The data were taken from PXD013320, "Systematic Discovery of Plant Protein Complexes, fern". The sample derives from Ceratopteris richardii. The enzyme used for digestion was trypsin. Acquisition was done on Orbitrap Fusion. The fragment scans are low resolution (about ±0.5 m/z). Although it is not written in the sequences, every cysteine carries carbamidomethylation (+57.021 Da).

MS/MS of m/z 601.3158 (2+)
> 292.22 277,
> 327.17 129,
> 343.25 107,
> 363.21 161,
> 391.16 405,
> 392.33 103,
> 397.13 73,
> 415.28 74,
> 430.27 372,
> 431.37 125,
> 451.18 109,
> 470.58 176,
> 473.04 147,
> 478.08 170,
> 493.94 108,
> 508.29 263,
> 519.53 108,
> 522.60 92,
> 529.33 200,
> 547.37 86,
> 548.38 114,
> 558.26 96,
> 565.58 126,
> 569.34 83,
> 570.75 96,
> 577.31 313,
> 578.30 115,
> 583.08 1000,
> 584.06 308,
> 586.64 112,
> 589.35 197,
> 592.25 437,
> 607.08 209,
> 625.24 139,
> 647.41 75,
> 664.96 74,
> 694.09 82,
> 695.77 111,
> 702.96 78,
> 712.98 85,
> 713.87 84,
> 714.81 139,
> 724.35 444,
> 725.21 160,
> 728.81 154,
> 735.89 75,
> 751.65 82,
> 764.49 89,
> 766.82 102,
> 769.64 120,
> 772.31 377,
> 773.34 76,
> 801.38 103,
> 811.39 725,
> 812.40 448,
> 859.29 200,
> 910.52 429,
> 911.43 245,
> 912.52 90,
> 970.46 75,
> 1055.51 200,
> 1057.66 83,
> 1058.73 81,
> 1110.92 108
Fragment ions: y3 +PVK (343.25); y4 +S (430.27); y5 +F (577.31); y6 +F (724.35); y7 +S (811.39); y8 +V (910.52); y9 +F (1057.66); y9++ (529.33); b3 +SGF (292.22); b4 +V (391.16); b5 +S (478.08); b6 +F (625.24); b7 +F (772.31); b8 +S (859.29); b10 +PV (1055.51); y7-H2O++ (397.13); a4 (363.21); precursor-H2O++ (592.25); b4 iso1 (392.33); y4 iso1 (431.37); y5 iso1 (578.30); y6 iso1 (725.21); b7 iso1 (773.34); y7 iso1 (812.40); y8 iso1 (911.43)
ID: SGFVSFFSPVK (0.99)
Backbone bonds with an ion: 8 of 10; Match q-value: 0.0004; Protein: Uncharacterized protein (KP509_12G033600, A0A8T2TQZ6); Location: 144-154; Measured neutral mass: 1200.617 Da